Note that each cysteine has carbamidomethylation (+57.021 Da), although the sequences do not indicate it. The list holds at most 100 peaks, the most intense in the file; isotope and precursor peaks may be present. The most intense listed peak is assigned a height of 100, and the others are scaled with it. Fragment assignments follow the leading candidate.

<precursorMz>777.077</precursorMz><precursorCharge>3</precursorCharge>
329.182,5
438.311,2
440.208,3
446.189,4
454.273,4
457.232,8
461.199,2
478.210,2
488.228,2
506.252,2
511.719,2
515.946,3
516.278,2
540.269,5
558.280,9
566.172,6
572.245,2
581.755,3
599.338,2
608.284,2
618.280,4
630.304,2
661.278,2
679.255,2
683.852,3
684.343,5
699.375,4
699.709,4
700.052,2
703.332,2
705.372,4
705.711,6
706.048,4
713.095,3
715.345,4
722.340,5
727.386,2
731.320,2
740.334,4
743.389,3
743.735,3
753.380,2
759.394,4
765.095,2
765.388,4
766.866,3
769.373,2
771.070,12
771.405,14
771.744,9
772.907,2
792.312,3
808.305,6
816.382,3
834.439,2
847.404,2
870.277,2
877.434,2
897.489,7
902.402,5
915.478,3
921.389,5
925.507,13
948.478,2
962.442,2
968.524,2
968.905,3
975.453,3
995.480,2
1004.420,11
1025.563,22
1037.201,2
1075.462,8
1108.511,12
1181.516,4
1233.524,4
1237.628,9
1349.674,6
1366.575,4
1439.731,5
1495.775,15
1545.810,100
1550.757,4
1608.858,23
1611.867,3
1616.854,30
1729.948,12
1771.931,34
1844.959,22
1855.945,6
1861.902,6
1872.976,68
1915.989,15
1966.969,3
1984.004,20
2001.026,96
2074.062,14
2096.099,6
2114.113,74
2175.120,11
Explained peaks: 329.182 b3, 440.208 b4-NH3, 457.232 b4, 540.269 b5-H2O, 558.280 b5, 599.338 y5, 703.332 b6-H2O, 705.372 y19^3, 705.711 y19^3+i, 706.048 y19^3+2i, 727.386 y6, 771.070 precursor-H2O^3, 771.405 precursor-H2O^3+i, 771.744 precursor-H2O^3+2i, 834.439 b7, 897.489 y8, 968.524 y9, 1025.563 y10, 1349.674 y13-NH3, 1495.775 y14, 1608.858 y15, 1771.931 y16, 1855.945 y17-NH3, 1872.976 y17, 1984.004 y18-NH3, 2001.026 y18, 2096.099 y19-H2O, 2114.113 y19
Top candidate: SQIQTYLEQNVGAGLQHMALK
Assignment confidence: secure, 99%
Close rivals: none in contention
PTMs: none
Elemental formula: C101H165N29O32S
Monoisotopic mass: 2328.1896 Da
Matched intensity: 51%
Bonds covered: 11 of 20
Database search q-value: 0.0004
Protein: 4-hydroxyphenylpyruvate dioxygenase (P43SY_003425, A0AAD5LL67)
Observed mass: 2328.209 Da
Stretches of unproven order: S1-Q2, E8-V11, G14-L15, H17-K21

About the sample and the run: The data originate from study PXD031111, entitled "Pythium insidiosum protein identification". The sample was prepared from Pythium sp. PV So7. The sample: strain: Pi-S; material: cell-free culture filtrate; medium: Sabouraud dextrose broth; time: 7 days; treatment: 37 °C (body temperature). Cleavage enzyme: trypsin. Instrument | Bruker Daltonics micrOTOF series.